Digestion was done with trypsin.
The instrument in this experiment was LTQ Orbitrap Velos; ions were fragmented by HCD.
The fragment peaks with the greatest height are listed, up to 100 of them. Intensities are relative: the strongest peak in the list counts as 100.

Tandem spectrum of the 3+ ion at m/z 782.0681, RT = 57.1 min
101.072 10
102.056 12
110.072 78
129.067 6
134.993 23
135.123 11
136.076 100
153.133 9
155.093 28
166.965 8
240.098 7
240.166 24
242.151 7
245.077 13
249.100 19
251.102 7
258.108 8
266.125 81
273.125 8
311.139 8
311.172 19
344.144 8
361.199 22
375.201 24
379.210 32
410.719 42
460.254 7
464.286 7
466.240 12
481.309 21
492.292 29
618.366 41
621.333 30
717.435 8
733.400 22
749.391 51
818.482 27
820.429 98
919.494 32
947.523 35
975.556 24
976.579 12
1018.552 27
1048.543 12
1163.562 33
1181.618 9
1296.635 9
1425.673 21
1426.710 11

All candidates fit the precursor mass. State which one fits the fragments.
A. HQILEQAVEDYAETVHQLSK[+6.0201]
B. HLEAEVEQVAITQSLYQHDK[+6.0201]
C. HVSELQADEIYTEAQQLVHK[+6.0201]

Selected: A, HQILEQAVEDYAETVHQLSK[+6.0201].

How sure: very strong
Annotation: Q immonium (101.072), E immonium (102.056), H immonium (110.072), y1-H2O (135.123), Y immonium (136.076), y1 (153.133), internal EQ-H2O (240.098), y2 (240.166), internal QI (242.151), internal ED (245.077), b2-NH3 (249.100), internal EQ (258.108), b2 (266.125), b5 2+ (311.172), internal VED (344.144), b3-H2O (361.199), b6 2+ (375.201), b3 (379.210), b7 2+ (410.719), b8 2+ (460.254), y4-NH3 (464.286), internal TVHQ (466.240), y4 (481.309), b4 (492.292), y5 (618.366), b5 (621.333), y6 (717.435), b6 (749.391), y7 (818.482), b7 (820.429), b8 (919.494), y8 (947.523), y9 (1018.552), b9 (1048.543), b10 (1163.562), y10 (1181.618), y11 (1296.635), y12 (1425.673)